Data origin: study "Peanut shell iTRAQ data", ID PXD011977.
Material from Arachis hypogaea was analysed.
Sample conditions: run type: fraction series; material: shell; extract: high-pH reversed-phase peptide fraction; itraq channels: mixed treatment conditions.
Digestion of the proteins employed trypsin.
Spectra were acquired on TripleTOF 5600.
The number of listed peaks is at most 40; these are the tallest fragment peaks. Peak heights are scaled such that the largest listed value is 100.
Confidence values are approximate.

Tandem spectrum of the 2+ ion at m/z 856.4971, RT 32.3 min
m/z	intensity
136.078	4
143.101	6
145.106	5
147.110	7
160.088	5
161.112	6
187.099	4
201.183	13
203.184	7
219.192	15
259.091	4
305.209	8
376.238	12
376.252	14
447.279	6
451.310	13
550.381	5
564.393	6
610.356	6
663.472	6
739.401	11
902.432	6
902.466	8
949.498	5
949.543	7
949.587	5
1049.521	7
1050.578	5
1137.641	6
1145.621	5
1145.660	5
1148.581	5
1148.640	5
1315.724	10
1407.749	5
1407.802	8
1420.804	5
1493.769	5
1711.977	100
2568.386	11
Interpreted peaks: 451.310 y1 +K[iTRAQ8plex], 564.393 y2 +L, 663.472 y3 +V, 376.252 b1 +[iTRAQ8plex]-A, 447.279 b2 +A, 610.356 b3 +Y, 739.401 b4 +E, 902.466 b5 +Y, 1049.521 b6 +F, 1148.581 b7 +V, 1711.977 precursor, 136.078 immonium Y
Assignment: [iTRAQ8plex]-AAYEYFVLK[iTRAQ8plex] [0.99]
Formula: C69[13C]14H126N16[15N]2O20
Explained intensity: 49%
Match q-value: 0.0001
Residues whose order the peaks leave open: none